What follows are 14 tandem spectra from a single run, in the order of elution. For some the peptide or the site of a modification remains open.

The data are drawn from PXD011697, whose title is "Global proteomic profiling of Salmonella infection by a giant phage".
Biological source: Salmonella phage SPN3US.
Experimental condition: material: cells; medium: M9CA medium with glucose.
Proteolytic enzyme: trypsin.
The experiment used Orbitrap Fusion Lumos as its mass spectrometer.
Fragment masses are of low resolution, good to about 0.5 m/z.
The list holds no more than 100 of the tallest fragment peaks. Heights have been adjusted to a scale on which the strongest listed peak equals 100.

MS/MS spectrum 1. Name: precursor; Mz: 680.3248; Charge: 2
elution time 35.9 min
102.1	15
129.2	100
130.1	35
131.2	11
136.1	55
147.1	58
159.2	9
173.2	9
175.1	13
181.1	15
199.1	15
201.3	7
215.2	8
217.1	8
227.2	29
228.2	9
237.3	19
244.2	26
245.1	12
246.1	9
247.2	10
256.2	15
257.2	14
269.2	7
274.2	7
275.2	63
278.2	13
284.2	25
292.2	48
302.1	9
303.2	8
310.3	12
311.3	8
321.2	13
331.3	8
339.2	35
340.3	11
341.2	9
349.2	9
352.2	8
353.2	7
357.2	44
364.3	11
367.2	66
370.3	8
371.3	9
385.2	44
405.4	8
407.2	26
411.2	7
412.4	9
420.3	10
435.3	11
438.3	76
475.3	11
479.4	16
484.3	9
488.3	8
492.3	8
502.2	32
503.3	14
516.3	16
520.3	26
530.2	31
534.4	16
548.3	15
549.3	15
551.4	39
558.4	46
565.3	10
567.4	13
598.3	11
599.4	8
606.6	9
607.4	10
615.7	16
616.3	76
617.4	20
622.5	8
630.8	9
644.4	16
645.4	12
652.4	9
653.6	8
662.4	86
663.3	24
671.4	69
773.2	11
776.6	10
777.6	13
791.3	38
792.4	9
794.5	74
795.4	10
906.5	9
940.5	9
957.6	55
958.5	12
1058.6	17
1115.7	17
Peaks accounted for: 147.1 y1 +K; 275.2 y2 +K; 438.3 y3 +Y; 551.4 y4 +I; 794.5 y6 +NE; 957.6 y7 +Y; 479.4 y7²⁺; 1058.6 y8 +T; 530.2 y8²⁺; 1115.7 y9 +G; 558.4 y9²⁺; 245.1 b2 +EN[Deamidated]; 302.1 b3 +G; 129.2 y1-H2O; 420.3 y3-H2O; 534.4 y4-NH3; 940.5 y7-NH3; 227.2 b2-H2O; 284.2 b3-H2O; 385.2 b4-H2O; 548.3 b5-H2O; 791.3 b7-H2O; 102.1 a1; 217.1 a2; 274.2 a3; 671.4 parent-H2O²⁺; 136.1 immonium Y; 795.4 y6+i; 958.5 y7+i
Ranked matches:
* EN[Deamidated]GTYNEIYKK (good, 95%)
Bond coverage: 8 of 10; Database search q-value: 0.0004

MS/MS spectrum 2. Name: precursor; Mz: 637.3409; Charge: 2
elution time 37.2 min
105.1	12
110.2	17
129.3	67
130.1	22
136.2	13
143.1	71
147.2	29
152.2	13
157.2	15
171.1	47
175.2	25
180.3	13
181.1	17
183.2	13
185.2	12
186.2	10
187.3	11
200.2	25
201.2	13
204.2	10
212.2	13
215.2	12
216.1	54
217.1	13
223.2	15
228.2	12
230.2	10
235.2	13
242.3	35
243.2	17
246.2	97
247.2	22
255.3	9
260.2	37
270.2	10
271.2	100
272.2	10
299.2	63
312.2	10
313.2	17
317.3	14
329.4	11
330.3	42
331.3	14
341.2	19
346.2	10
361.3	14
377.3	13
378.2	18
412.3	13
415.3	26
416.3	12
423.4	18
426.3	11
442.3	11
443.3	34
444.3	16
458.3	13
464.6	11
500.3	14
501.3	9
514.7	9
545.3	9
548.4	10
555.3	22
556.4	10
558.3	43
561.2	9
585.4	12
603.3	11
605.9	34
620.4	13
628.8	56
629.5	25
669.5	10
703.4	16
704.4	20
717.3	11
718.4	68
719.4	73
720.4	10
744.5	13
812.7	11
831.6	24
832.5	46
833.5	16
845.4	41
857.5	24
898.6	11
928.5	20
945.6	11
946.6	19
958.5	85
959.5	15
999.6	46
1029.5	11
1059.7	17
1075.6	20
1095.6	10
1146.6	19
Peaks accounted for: 175.2 y1 +R; 246.2 y2 +A; 361.3 y3 +N[Deamidated]; 545.3 y5 +AL; 703.4 y7 +SA; 832.5 y8 +E; 945.6 y9 +L; 200.2 b2 +KA; 329.4 b3 +E; 442.3 b4 +L; 157.2 y1-H2O; 228.2 y2-H2O; 183.2 b2-NH3; 312.2 b3-NH3; 628.8 parent-H2O²⁺; 833.5 y8+i
Ranked matches:
* KAELESAALN[Deamidated]AR (good, 85%)
* something unlisted (speculative, 15%)
Bond coverage: 8 of 11; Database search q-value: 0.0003

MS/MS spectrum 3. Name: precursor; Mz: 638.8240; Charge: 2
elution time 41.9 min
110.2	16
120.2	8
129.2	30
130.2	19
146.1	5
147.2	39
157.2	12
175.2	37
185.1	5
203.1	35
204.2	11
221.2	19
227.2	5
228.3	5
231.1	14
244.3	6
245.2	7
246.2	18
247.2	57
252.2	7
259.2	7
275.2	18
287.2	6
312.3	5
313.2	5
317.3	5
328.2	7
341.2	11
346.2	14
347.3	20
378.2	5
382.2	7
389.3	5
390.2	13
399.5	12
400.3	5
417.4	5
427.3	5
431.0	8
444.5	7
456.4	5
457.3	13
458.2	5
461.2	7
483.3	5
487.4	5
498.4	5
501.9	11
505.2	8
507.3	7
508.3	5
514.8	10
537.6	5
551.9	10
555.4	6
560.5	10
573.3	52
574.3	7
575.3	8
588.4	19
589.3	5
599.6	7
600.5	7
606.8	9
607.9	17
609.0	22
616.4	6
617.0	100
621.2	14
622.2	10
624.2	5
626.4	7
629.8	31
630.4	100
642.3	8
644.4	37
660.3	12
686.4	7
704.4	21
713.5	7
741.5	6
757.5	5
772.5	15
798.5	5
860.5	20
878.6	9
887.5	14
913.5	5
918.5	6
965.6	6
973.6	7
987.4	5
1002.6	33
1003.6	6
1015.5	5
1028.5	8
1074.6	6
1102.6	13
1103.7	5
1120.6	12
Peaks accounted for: 147.2 y1 +K; 246.2 y2 +V; 347.3 y3 +T; 573.3 y5 +PE; 287.2 y5²⁺; 644.4 y6 +A; 772.5 y7 +K; 887.5 y8 +D; 1002.6 y9 +D; 501.9 y9²⁺; 575.3 y10²⁺ +F; 275.2 b2 +[Delta:H(2)C(2)]-TF; 390.2 b3 +D; 505.2 b4 +D; 704.4 b6 +KA; 129.2 y1-H2O; 555.4 y5-H2O; 626.4 y6-H2O; 616.4 b5-NH3; 686.4 b6-H2O; 913.5 b8-NH3; 247.2 a2; 629.8 parent-H2O²⁺; 120.2 immonium F; 574.3 y5+i
Ranked matches:
* [Delta:H(2)C(2)]-TFDDKAPETVK (good, 90%)
Bond coverage: 9 of 10; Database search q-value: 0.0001

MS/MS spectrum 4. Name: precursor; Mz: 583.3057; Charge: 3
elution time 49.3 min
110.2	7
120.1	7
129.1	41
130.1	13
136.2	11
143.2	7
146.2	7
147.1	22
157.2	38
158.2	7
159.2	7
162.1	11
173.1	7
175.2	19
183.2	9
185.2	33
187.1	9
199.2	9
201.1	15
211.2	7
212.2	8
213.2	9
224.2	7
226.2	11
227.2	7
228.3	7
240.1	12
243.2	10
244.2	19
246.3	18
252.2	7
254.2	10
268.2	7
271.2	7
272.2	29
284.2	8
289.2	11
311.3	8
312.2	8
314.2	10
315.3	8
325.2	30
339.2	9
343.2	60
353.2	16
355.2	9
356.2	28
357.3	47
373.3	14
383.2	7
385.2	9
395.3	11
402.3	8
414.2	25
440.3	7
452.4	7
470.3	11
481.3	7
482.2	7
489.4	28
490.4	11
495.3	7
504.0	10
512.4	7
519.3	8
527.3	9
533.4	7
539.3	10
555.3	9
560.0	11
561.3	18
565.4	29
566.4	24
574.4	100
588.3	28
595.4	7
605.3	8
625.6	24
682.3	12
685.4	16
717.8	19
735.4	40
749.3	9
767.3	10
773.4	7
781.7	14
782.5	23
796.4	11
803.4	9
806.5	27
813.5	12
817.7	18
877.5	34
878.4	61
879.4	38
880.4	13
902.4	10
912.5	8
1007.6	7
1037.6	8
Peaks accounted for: 175.2 y1 +R; 395.3 y3 +GY; 878.4 y8; 625.6 y11²⁺ +NEK; 717.8 y13²⁺ +AL; 817.7 y15²⁺ +AE; 185.2 b2 +LA; 314.2 b3 +E; 385.2 b4 +A; 512.4 b10²⁺; 157.2 a2 or y1-H2O; 136.2 immonium Y; 879.4 y8+i
Ranked matches:
* LAEALNEKPGETVGYR at M+1 (good, 95%)
* LAEALN[Deamidated]EKPGETVGYR (speculative, 5%)
Either deamidation, or the instrument picked a heavier isotope.
Bond coverage: 9 of 15; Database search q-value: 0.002

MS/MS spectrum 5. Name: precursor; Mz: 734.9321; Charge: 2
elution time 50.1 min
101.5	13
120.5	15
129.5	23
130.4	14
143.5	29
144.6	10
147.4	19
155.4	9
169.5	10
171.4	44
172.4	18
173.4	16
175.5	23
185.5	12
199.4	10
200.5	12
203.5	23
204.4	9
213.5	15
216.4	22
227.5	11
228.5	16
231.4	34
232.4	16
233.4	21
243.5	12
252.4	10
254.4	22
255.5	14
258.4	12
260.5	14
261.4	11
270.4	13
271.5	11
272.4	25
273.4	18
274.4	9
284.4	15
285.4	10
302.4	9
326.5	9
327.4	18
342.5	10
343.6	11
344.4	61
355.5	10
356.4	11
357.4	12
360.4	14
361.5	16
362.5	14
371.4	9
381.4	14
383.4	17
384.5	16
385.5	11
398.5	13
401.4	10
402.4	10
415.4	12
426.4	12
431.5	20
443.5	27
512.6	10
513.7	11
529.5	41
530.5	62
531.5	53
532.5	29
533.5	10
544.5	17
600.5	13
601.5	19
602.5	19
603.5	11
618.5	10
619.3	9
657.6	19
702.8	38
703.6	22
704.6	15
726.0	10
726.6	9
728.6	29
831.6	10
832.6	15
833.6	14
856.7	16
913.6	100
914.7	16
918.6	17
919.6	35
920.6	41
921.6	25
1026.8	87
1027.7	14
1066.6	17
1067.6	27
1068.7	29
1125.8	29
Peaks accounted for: 175.5 y1 +R; 360.4 y2 +K[Carbamidomethyl]; 431.5 y3 +A; 544.5 y4 +L; 657.6 y5 +L; 728.6 y6 +A; 856.7 y7 +Q; 913.6 y8 +G; 1026.8 y9 +L; 1125.8 y10 +V; 216.4 b2 +TN; 344.4 b3 +Q; 443.5 b4 +V; 342.5 y2-H2O; 326.5 b3-H2O; 327.4 b3-NH3; 426.4 b4-NH3; 415.4 a4; 914.7 y8+i; 1027.7 y9+i
Ranked matches:
* TNQVLGQALLAK[Carbamidomethyl]R (fair, 70%)
* something unlisted (speculative, 30%)

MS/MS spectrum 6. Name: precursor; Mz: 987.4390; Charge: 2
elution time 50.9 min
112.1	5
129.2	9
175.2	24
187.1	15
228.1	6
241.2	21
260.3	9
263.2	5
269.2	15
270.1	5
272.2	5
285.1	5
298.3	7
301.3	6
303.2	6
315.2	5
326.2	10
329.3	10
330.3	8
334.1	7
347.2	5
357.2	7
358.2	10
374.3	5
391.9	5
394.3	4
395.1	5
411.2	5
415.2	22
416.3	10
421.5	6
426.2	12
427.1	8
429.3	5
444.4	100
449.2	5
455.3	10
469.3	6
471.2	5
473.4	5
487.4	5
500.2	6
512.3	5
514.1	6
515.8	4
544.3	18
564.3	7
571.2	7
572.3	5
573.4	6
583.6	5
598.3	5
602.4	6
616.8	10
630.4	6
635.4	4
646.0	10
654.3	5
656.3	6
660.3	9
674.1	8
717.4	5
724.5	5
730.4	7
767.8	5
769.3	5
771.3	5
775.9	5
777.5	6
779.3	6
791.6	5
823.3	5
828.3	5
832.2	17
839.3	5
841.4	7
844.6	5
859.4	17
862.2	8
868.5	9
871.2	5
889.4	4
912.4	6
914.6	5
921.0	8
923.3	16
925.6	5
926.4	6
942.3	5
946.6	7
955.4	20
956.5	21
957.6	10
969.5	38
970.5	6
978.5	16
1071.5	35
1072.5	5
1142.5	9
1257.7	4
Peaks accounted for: 175.2 y1 +R; 303.2 y2 +K; 416.3 y3 +L; 487.4 y4 +A; 730.4 y6 +NE; 859.4 y7 +E; 1071.5 y9 +PD; 1142.5 y10 +A; 1257.7 y11 +D; 269.2 b2 +[Delta:H(2)C(2)]-EL; 326.2 b3 +G; 455.3 b4 +E; 602.4 b5 +M[Oxidation]; 717.4 b6 +D; 832.2 b7 +D; 956.5 y8-H2O; 241.2 a2; 978.5 parent-H2O²⁺; 957.6 y8-H2O+i; 1072.5 y9+i
Ranked matches:
* [Delta:H(2)C(2)]-ELGEM[Oxidation]DDAPDENEALKR (good, 85%)
* something unlisted (speculative, 15%)
Bond coverage: 13 of 16; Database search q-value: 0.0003

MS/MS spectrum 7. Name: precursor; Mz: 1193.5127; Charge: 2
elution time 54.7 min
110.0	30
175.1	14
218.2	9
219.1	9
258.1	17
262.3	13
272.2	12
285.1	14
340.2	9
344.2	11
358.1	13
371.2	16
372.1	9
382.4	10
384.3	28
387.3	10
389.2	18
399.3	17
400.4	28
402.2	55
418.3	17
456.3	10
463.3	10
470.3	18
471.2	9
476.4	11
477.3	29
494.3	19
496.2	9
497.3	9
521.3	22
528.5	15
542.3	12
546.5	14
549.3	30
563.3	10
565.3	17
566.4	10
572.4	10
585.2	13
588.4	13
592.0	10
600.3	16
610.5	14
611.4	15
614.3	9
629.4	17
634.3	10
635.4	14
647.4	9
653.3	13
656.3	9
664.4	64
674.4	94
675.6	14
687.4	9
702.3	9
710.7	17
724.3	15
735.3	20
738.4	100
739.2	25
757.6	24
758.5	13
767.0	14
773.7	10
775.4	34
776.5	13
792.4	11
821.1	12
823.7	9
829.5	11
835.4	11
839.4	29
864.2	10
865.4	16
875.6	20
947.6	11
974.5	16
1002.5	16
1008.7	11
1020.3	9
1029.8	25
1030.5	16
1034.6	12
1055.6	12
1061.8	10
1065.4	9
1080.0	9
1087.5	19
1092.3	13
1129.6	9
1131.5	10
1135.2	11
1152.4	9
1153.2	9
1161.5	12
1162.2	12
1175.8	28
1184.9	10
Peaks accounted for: 494.3 y3 +W[Dioxidation]EK; 738.4 y5 +PM[Oxidation]; 839.4 y6 +T; 1152.4 y9 +NAQ; 402.2 b3 +YTH; 549.3 b4 +F; 664.4 b5 +D; 735.3 b6 +A; 792.4 b7 +G; 1030.5 b9 +TH; 1087.5 b10 +G; 384.3 b3-H2O; 521.3 a4; 865.4 a8; 1002.5 a9; 110.0 immonium H; 739.2 y5+i
Ranked matches:
* YTHFDAGTHGFNAQTPM[Oxidation]W[Dioxidation]EK (fair, 80%)
* something unlisted (speculative, 20%)

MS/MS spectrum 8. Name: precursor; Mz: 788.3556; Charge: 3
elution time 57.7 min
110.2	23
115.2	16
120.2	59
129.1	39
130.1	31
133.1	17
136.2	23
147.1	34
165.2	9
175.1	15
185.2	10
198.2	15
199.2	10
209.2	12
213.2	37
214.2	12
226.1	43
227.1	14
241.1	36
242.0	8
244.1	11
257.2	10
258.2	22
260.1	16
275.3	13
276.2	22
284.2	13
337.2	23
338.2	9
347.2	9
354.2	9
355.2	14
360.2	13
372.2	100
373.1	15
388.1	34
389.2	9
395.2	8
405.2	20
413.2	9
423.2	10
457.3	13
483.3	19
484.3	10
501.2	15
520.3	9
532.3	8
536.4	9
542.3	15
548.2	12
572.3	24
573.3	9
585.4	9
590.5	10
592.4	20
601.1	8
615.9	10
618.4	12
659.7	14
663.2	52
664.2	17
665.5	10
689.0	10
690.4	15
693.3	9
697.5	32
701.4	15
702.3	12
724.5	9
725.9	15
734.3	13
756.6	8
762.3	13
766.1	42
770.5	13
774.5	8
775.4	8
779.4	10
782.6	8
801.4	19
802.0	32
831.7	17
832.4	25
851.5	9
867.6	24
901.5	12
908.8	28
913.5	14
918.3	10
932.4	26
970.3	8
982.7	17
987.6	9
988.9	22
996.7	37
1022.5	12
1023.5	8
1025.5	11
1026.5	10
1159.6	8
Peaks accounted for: 147.1 y1 +K; 275.3 y2 +Q; 372.2 y3 +P; 701.4 y6 +AEE; 913.5 y8 +PD; 542.3 y10²⁺ +VA; 697.5 y13²⁺ +GRP; 766.1 y14²⁺ +H; 801.4 y15²⁺ +A; 241.1 b2 +C[Pyro-carbamidomethyl]P; 388.1 b3 +F; 548.2 b4 +C[Carbamidomethyl]; 663.2 b5 +D; 762.3 b6 +V; 970.3 b8 +AH; 592.4 b10²⁺ +GR; 690.4 b12²⁺ +PV; 725.9 b13²⁺ +A; 774.5 b14²⁺ +P; 867.6 b16²⁺ +DA; 996.7 b18²⁺ +EE; 129.1 y1-H2O; 354.2 y3-H2O; 355.2 y3-NH3; 483.3 y4-H2O; 213.2 a2; 360.2 a3; 782.6 parent-H2O³⁺; 110.2 immonium H; 120.2 immonium F; 373.1 y3+i; 389.2 b3+i; 664.2 b5+i
Ranked matches:
* C[Pyro-carbamidomethyl]PFC[Carbamidomethyl]DVAHGRPVAPDAEEPQK (fair, 75%)
* something unlisted (speculative, 25%)

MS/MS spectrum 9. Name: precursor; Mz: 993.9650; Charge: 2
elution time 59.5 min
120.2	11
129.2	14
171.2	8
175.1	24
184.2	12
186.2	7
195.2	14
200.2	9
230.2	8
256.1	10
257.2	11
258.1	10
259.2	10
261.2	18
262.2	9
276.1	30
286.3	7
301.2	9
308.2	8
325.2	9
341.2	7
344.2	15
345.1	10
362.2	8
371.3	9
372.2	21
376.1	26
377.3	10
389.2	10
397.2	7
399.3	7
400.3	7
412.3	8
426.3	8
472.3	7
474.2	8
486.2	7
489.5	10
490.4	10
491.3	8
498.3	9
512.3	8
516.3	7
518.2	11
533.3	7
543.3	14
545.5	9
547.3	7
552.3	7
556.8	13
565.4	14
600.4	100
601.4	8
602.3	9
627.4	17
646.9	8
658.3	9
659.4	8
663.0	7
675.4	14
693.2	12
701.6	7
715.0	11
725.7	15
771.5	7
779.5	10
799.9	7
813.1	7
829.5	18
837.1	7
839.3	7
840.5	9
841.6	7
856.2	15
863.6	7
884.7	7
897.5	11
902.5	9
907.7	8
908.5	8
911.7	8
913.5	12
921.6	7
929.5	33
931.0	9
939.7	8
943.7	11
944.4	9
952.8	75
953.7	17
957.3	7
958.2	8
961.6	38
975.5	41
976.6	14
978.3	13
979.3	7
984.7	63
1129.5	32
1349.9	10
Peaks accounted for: 175.1 y1 +R; 543.3 y5; 600.4 y6 +G; 829.5 y8 +ND; 1129.5 y10 +HY; 565.4 y10²⁺; 646.9 y11²⁺ +Y; 675.4 y12²⁺ +G; 856.2 y15²⁺ +LFT; 929.5 y16²⁺ +M[Oxidation]; 276.1 b2 +QM[Oxidation]; 389.2 b3 +L; 256.1 y2-H2O; 259.2 b2-NH3; 371.3 b3-H2O; 372.2 b3-NH3; 518.2 b4-H2O; 839.3 b7-H2O; 984.7 parent-H2O²⁺; 120.2 immonium F; 601.4 y6+i
Ranked matches:
* QM[Oxidation]LFTGYHYNDGPTAVR at M+1 (firm, 99%)
Bond coverage: 10 of 16; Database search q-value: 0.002

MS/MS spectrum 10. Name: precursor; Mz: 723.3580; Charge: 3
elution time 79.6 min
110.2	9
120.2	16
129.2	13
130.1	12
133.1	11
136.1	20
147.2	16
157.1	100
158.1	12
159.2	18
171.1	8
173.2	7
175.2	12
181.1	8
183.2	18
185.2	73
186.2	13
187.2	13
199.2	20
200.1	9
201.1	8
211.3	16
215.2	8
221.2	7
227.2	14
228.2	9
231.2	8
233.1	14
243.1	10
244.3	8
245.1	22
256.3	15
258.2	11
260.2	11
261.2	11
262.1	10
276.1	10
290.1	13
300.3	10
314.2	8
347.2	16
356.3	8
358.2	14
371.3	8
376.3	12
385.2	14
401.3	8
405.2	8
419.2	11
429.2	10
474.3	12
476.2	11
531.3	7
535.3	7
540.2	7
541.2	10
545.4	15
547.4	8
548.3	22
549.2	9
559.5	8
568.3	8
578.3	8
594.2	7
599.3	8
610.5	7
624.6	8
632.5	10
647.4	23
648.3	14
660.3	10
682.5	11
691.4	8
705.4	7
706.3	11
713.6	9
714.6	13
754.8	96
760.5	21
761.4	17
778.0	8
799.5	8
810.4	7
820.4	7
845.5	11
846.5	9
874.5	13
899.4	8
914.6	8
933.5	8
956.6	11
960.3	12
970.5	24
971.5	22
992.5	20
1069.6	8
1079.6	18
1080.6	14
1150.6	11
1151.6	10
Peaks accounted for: 147.2 y1 +K; 260.2 y2 +L; 187.2 y3²⁺ +L; 474.3 y4 +T; 545.4 y5 +A; 682.5 y6 +H; 845.5 y7 +Y; 1079.6 y9 +SF; 540.2 y9²⁺; 1150.6 y10 +A; 632.5 y11²⁺ +L; 754.8 y13²⁺ +PM[Oxidation]; 956.6 y16²⁺ +DC[Carbamidomethyl]E; 185.2 b2 +AL; 256.3 b3 +A; 371.3 b4 +D; 660.3 b6 +C[Carbamidomethyl]E; 129.2 y1-H2O; 356.3 y3-NH3; 157.1 a2; 110.2 immonium H; 120.2 immonium F; 136.1 immonium Y; 1080.6 y9+i; 1151.6 y10+i
Ranked matches:
* ALADC[Carbamidomethyl]EPM[Oxidation]LASFYHATLLK at M+1 (firm, 99%)
Bond coverage: 14 of 18; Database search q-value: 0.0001

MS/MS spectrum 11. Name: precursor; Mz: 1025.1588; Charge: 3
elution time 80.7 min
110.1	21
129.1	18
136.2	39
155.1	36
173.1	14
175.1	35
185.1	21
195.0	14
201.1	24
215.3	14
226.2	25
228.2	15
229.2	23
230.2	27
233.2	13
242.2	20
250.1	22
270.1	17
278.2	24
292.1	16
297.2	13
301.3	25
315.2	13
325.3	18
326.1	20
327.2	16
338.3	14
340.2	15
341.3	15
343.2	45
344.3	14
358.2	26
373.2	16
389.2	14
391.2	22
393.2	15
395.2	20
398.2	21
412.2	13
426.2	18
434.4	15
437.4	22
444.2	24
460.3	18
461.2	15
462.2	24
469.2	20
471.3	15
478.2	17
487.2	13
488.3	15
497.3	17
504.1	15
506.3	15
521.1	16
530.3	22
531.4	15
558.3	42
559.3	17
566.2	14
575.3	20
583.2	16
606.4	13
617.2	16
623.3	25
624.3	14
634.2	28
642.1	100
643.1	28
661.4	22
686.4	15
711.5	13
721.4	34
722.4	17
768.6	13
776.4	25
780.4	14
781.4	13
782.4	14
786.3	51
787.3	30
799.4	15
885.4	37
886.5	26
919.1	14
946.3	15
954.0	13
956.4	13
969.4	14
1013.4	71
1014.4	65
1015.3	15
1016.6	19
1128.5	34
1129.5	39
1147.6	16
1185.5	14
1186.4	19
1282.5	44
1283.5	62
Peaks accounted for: 175.1 y1 +R; 338.3 y2 +Y; 566.2 y4 +EV; 623.3 y5 +G; 786.3 y6 +Y; 885.4 y7 +V; 956.4 y8 +A; 1013.4 y9 +G; 1128.5 y10 +N[Deamidated]; 1185.5 y11 +G; 1282.5 y12 +P; 642.1 y12²⁺; 954.0 y18²⁺; 229.2 b2 +ID; 343.2 b3 +N; 506.3 b4 +Y; 634.2 b5 +Q; 326.1 b3-NH3; 617.2 b5-NH3; 201.1 a2; 478.2 a4; 969.4 a8; 110.1 immonium H; 136.2 immonium Y; 787.3 y6+i; 886.5 y7+i
Ranked matches:
* IDNYQLYSLGHYPGAVPGN[Deamidated]GAVYGEVYR (good, 95%)
Bond coverage: 16 of 27; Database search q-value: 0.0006

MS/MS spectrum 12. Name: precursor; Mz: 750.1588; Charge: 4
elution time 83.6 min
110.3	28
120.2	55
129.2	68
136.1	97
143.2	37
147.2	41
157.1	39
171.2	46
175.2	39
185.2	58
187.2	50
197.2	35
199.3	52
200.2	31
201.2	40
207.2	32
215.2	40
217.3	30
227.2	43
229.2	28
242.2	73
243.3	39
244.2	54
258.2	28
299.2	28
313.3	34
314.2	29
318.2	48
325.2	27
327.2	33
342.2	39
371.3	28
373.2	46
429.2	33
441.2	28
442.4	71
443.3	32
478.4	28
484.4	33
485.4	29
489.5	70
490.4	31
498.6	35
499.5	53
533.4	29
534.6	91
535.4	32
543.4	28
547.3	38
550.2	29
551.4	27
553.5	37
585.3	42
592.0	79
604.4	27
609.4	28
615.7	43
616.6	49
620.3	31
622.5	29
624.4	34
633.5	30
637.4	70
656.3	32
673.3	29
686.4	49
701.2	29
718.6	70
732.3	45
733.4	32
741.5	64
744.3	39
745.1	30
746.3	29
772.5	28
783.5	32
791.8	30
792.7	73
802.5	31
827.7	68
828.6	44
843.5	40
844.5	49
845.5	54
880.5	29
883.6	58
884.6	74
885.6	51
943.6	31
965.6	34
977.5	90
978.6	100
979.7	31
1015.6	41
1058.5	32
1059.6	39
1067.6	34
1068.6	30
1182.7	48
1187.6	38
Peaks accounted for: 175.2 y1 +R; 442.4 y4 +PAV; 783.5 y7 +LNN; 880.5 y8 +P; 977.5 y9 +P; 718.6 y13²⁺; 827.7 y15²⁺ +AF; 965.6 y17²⁺ +YL; 215.2 b2 +LT; 484.4 b4 +LR; 883.6 b8; 1067.6 b10 +IA; 534.6 b10²⁺; 772.5 b14-H2O²⁺; 187.2 a2; 120.2 immonium F; 136.1 immonium Y
Ranked matches:
* LTLRPGMNIAYLAFNTDKPPLNNPAVR at M+1 (firm, 98%)
Bond coverage: 11 of 26; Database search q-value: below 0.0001

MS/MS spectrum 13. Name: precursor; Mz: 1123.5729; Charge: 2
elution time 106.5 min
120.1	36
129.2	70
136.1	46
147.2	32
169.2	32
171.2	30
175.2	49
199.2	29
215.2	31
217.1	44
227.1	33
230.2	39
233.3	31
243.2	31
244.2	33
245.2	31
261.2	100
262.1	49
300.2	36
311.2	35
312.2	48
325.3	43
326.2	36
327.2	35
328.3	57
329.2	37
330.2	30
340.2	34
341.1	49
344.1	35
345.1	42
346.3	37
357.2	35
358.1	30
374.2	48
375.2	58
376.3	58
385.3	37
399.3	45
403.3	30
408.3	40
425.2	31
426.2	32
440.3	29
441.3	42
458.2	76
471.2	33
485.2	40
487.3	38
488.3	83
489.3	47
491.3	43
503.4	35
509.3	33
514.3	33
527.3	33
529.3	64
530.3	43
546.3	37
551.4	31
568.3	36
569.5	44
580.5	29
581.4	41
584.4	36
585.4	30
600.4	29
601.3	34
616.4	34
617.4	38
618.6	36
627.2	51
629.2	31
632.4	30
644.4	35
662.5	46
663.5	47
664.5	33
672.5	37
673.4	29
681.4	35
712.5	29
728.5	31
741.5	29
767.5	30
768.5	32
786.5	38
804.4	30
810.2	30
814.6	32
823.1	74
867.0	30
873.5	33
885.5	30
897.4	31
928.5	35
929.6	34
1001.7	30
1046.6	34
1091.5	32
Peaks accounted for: 147.2 y1 +K; 375.2 y3 +NN; 488.3 y4 +L; 601.3 y5 +L; 672.5 y6 +A; 786.5 y7 +N; 1046.6 y9 +LF; 408.3 b3 +YPF; 509.3 b4 +T; 580.5 b5 +A; 885.5 b8 +M[Oxidation]TG; 233.3 a2; 243.2 b2-H2O or y2-H2O; 261.2 y2 or b2; 120.1 immonium F
Ranked matches:
* YPFTAM[Oxidation]TGVNTLFNALLNNK at M+1 (firm, 99%)
Bond coverage: 11 of 19; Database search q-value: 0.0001

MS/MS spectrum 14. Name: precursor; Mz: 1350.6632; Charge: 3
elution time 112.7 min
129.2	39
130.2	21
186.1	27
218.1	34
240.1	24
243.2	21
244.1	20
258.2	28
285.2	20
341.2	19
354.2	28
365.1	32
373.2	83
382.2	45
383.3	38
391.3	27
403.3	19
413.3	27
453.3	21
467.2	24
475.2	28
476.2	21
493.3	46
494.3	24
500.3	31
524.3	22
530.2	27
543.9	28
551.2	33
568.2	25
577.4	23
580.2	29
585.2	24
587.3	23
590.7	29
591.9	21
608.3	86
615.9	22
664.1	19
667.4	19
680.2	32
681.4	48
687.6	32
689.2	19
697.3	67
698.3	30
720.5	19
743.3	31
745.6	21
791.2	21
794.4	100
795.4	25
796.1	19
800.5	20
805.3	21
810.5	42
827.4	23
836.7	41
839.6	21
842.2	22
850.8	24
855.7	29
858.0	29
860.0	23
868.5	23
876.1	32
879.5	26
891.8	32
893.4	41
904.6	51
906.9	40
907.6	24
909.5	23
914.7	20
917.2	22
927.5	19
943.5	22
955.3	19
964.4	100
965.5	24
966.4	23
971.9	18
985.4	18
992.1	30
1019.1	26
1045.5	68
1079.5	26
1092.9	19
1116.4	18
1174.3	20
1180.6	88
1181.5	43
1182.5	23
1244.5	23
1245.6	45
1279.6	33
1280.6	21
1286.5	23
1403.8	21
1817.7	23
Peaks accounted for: 218.1 y2 +AK; 365.1 y3 +F; 493.3 y4 +Q; 608.3 y5 +D; 354.2 y6²⁺ +V; 794.4 y7 +S; 964.4 y9 +GL; 1079.5 y10 +D; 1180.6 y11 +T; 1279.6 y12 +V; 1045.5 y19²⁺; 258.2 b2 +TR; 373.2 b3 +D; 805.3 b7; 403.3 b7²⁺; 1245.6 b11; 687.6 b12²⁺ +Q; 860.0 b15²⁺ +EDT; 129.2 y1-H2O; 475.2 y4-H2O; 240.1 b2-H2O; 907.6 y8 or b16-H2O²⁺; 795.4 y7+i; 965.5 y9+i; 1181.5 y11+i; 1280.6 y12+i
Ranked matches:
* TRDPSTM[Oxidation]VDLLQEDTLEPLGNWELVTDGLSVDQFAK at M+1 (good, 95%)
Bond coverage: 17 of 35; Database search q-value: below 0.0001